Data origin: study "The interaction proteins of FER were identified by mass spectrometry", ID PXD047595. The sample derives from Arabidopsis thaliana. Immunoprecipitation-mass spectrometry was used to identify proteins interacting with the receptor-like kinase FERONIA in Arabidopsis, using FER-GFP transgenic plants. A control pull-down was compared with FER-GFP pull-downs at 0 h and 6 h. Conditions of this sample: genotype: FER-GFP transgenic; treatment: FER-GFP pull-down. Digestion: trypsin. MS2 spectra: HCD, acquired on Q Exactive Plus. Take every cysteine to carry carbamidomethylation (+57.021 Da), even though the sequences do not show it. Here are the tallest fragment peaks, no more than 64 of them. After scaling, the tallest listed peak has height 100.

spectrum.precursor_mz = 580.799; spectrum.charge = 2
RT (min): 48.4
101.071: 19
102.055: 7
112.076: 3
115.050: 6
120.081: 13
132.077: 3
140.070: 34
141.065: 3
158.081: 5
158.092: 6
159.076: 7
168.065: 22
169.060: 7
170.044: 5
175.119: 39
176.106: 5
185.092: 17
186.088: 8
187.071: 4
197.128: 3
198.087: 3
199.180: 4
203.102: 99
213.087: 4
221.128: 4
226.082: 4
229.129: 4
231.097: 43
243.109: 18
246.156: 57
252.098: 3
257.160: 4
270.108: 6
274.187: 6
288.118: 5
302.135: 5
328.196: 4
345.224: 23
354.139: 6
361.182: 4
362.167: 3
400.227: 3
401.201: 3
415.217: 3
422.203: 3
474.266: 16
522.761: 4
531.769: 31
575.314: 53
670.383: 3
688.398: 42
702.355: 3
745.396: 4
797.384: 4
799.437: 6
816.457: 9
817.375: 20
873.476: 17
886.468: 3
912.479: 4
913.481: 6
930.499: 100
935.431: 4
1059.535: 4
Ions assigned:
mz,ion
175.12,y1
274.19,y2
345.22,y3
474.27,y4
575.31,y5
688.40,y6
816.46,y7
873.48,y8
930.50,y9
1059.54,y10
231.10,b2
288.12,b3
158.09,y1-NH3
257.16,y2-NH3
328.20,y3-NH3
670.38,y6-H2O
912.48,y9-H2O
213.09,b2-H2O
270.11,b3-H2O
203.10,a2
115.05,internal GG
159.08,internal EG-CO
169.06,internal EG-H2O
186.09,internal GQ
187.07,internal EG
243.11,internal GGQ
302.14,internal TEA
401.20,internal TEAV
415.22,internal LTEA
101.07,imm(Q)
102.06,imm(E)
Putative peptide: TEGGQLTEAVR, very high
Elemental formula: C47H81N15O19
Monoisotopic mass: 1159.5833 Da
Explained intensity: 66%
Bond coverage: 10 of 10
Termini: one end was not made by the enzyme
Residues the ladder does not order: none